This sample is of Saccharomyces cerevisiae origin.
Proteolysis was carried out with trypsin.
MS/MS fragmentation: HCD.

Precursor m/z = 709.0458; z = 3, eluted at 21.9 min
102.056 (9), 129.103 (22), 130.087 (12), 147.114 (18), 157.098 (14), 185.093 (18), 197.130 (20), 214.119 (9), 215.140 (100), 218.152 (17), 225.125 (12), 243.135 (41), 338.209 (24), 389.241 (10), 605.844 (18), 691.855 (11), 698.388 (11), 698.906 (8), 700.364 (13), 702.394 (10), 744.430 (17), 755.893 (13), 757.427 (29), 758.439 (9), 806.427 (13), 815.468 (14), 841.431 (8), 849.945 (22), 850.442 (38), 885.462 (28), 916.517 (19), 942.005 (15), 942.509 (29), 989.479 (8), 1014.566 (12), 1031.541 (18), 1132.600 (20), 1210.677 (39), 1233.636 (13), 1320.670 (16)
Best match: EILASTDGQPVKEPNQTVAK [0.99]
PTMs: none; Chemical formula: C91H153N25O33; Calculated mass: 2124.1063 Da; Intensity explained: 69%; Bonds covered: 10 of 19; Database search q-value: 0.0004; Protein: Mitochondrial import inner membrane translocase subunit TIM54 (TIM54, P47045); Species: Saccharomyces cerevisiae; Precursor neutral mass: 2124.116 Da
Peak labels:
102.056 9 a_1
129.103 22 y_1-H2O
130.087 12 y_1-NH3
147.114 18 y_1
157.098 14 ?
185.093 18 ?
197.130 20 int PV
214.119 9 ?
215.140 100 a_2
218.152 17 y_2
225.125 12 b_2-H2O
243.135 41 b_2
338.209 24 b_3-H2O
389.241 10 ?
605.844 18 y_11^2+
691.855 11 ?
698.388 11 y_13^2+
698.906 8 ?
700.364 13 ?
702.394 10 ?
744.430 17 ?
755.893 13 ?
757.427 29 y_7
758.439 9 ?
806.427 13 y_15^2+
815.468 14 ?
841.431 8 y_16-NH3^2+
849.945 22 y_16^2+
850.442 38 y_16^2+ iso1
885.462 28 y_17^2+
916.517 19 ?
942.005 15 y_18^2+
942.509 29 y_18^2+ iso1
989.479 8 ?
1014.566 12 y_9
1031.541 18 ?
1132.600 20 ?
1210.677 39 y_11
1233.636 13 ?
1320.670 16 ?